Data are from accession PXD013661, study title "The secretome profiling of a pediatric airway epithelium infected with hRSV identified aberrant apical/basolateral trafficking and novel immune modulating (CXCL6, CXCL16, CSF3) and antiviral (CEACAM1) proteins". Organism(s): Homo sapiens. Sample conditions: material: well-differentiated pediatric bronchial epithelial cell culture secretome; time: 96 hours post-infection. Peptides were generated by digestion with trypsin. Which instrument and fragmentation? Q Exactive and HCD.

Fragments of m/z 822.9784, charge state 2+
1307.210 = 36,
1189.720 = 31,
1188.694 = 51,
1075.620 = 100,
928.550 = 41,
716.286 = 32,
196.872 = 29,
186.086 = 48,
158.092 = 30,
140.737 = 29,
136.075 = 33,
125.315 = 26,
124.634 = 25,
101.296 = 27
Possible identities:
* GTGQLLFSVVINQLR | possible
Neutral mass: 1643.942 Da
Peak labels: 928.550 [y8] | 1075.620 [y9] | 1188.694 [y10] | 158.092 [y1-NH3] | 186.086 [int GQ]